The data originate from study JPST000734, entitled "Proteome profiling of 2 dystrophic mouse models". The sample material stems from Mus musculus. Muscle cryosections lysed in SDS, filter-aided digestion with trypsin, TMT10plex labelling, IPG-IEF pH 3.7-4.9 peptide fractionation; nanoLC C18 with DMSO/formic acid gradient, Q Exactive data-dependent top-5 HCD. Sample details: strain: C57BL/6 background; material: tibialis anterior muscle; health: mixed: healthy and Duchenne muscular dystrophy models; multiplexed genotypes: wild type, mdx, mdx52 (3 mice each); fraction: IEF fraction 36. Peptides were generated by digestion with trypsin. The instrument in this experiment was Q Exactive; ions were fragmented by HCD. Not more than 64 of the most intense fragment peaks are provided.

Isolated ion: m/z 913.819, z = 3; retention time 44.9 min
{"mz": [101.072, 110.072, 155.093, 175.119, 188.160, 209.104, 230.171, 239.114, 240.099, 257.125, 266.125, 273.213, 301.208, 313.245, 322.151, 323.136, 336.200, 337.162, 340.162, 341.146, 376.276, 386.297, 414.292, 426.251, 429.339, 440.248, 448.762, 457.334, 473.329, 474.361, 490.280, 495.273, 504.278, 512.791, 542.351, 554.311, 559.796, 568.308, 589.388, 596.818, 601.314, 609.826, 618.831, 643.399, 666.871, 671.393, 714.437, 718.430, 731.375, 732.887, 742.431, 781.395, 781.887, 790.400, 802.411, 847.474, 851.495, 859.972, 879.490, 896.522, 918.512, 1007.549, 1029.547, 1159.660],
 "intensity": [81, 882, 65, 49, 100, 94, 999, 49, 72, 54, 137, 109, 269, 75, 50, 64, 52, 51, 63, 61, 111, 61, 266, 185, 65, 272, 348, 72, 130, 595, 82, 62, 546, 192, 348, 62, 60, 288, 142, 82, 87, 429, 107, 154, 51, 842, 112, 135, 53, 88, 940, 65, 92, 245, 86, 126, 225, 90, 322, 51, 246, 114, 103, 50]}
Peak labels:
Imm-Q	101.072
Imm-H	110.072
int AH	209.104
tag ion	230.171
int QQ	257.125
int HQ	266.125
a1	273.213
b1	301.208
int AHQ	337.162
a2	386.297
b2	414.292
b6++	440.248
y2-H2O	457.334
b7-H2O++	495.273
b7++	504.278
b3	542.351
b8-NH3++	559.796
b8++	568.308
b9-H2O++	609.826
b9++	618.831
a4	643.399
b4	671.393
a5	714.437
int EEDK[TMT6plex]	731.375
b11++	732.887
b5	742.431
b12-H2O++	781.395
b12-NH3++	781.887
b12++	790.400
a6	851.495
b6	879.490
b7	1007.549
y7-H2O	1029.547
ID: [TMT6plex]-ALQEAHQQTLDDLQAEEDK[TMT6plex]V 0.90
PTMs: a TMT 6/10/11-plex tag on the N-terminus and a TMT 6/10/11-plex tag on K19
Explained intensity: 70%
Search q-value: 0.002
Precursor neutral mass: 2738.435 Da
Cleavage: one end was not made by the enzyme
Order not fixed by the main ion series: L10-D11, L13-V20